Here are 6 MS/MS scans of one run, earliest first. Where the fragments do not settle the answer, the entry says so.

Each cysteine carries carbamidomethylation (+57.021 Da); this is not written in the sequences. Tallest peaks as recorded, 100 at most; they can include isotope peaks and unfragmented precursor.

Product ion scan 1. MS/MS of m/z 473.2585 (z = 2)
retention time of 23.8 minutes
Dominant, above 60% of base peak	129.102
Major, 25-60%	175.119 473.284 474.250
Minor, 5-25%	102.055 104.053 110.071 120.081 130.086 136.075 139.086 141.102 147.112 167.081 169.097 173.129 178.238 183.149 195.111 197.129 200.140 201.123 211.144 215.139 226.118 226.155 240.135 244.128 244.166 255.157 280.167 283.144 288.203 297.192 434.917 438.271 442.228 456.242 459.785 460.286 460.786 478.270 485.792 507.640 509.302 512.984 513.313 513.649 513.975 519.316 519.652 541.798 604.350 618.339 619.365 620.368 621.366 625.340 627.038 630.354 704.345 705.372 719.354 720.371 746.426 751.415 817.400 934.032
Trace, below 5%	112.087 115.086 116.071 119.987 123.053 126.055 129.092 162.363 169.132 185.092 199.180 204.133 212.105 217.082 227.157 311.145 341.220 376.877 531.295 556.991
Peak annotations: -
Candidate: no reliable match

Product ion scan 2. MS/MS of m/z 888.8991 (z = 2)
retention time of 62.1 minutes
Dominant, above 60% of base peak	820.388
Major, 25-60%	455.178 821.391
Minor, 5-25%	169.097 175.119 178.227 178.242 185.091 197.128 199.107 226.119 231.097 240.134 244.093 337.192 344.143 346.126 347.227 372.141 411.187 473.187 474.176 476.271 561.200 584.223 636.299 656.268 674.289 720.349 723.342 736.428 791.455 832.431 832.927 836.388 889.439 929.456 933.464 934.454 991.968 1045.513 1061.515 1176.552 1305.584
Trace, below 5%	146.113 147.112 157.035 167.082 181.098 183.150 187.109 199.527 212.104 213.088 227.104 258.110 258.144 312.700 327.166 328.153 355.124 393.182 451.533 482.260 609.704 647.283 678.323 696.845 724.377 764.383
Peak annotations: -
Candidate: not identified

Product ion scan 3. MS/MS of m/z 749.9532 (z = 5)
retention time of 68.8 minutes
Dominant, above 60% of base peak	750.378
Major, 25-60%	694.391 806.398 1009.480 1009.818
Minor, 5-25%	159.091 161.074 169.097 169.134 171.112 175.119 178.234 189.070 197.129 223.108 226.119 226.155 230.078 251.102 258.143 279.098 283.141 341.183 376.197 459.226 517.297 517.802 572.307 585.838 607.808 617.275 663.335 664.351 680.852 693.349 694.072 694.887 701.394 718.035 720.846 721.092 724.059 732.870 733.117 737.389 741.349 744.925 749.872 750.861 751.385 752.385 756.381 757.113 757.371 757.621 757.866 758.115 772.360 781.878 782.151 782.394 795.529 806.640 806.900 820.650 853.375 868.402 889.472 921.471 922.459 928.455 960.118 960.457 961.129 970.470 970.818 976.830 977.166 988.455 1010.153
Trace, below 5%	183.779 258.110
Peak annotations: -
Candidate: unknown

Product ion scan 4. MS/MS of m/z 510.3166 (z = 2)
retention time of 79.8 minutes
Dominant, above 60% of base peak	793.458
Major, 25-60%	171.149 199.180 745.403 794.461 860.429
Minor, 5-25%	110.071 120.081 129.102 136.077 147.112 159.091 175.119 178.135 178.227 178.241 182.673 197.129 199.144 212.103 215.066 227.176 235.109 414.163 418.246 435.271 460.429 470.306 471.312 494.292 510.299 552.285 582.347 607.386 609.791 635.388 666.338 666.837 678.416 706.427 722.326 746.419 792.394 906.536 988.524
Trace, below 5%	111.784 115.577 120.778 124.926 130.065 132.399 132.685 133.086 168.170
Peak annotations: 175.119: y1+, 435.271: y3+, 635.388: y5+, 706.427: y6+, 793.458: y7+, 906.536: y8+, 227.176: b2+, 418.246: y3-NH3+, 199.180: a2+, 120.081: immonium F, 794.461: y7+ isotope
Candidate: LISASLFLR
Certainty: 95%
Competing matches: none close
PTMs: none
Molecular formula: C48H82N12O12
Bond coverage: 6 of 8

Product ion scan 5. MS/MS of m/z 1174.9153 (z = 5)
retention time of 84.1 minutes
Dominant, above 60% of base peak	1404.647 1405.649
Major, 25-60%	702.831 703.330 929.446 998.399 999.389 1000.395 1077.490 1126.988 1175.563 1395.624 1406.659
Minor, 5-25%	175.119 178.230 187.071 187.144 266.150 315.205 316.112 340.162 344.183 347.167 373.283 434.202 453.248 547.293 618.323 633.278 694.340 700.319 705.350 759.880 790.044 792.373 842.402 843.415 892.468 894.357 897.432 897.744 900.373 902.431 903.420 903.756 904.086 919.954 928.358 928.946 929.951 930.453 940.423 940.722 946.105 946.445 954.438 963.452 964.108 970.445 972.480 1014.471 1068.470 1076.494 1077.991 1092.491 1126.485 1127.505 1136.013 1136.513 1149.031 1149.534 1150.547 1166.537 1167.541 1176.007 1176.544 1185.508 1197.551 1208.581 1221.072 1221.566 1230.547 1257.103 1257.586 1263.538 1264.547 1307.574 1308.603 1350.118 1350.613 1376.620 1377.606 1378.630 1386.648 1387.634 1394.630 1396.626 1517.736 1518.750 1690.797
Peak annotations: -
Candidate: unidentified

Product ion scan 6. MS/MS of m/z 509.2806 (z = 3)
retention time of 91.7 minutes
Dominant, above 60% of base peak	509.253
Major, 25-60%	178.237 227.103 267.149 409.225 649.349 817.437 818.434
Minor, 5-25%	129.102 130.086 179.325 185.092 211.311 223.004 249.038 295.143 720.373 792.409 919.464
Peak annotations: 649.349: y5+, 720.373: y6+, 817.437: y7+, 409.225: y7++, 295.143: b2+, 129.102: y1-H2O+, 130.086: y1-NH3+, 267.149: a2+, 818.434: y7+ isotope
Candidate: FFVTTLPAFFHAK
Certainty: 90%
Competing matches: none close
PTMs: none
Molecular formula: C78H108N16O16
Bond coverage: 4 of 12

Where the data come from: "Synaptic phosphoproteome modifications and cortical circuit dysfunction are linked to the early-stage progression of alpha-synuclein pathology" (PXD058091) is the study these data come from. Sample: Mus musculus. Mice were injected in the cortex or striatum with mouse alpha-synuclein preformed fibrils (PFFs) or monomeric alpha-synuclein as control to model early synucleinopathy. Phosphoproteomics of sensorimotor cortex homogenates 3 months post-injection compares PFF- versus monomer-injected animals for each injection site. Cortex homogenized in ammonium bicarbonate with inhibitors, acetone precipitated, reduced/alkylated (iodoethanol), barocycler trypsin digestion, C18 desalting, PolyMAC phosphopeptide enrichment; nanoLC C18 160-min gradient, Orbitrap Fusion Lumos DDA HCD. Experimental condition: strain: C57; material: sensorimotor cortex homogenate; treatment: monomeric alpha-synuclein (control); time: 3 months post-injection; extract: phosphopeptide enrichment (PolyMAC). Protease used: trypsin. Note that the data were acquired on Orbitrap Fusion Lumos with HCD fragmentation.